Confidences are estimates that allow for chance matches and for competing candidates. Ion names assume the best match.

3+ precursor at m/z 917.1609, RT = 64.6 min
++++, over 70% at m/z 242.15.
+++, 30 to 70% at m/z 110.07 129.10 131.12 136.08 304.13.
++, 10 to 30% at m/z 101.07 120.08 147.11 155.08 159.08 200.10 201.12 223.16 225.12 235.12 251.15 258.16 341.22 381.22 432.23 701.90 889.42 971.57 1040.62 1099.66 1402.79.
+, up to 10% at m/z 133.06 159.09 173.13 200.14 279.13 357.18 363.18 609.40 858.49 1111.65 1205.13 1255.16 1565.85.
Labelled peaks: immonium Q at 101.07, immonium H at 110.07, immonium Y at 136.08, internal PG at 155.08, internal TG at 159.08, internal VT-28 at 173.13, internal VT at 201.12, b2-17 at 225.12, b2 at 242.15, y3 at 304.13, b3 at 341.22, internal GELG at 357.18, internal PGHA at 363.18, y4 at 432.23, internal PLLTAI at 609.40, y14^2+ at 701.90, y10 at 1040.62, y11 at 1111.65, y24^2+ at 1205.13, y14 at 1402.79, y15 at 1565.85
Top candidate: IQVTGSEGELGIYPGHAPLLTAIKPGM (prob. 90%)
Modified residues: none; Chemical formula: C124H201N31O37S; Explained intensity: 60%; Backbone bonds with an ion: 8 of 26; Termini: one end was not made by the enzyme; Residues the ladder does not order: I1-Q2, T4-I12, P14-H16, P18-I23, P25-M27

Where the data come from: Enzymatic digestion was performed using trypsin. Precursors were fragmented using HCD.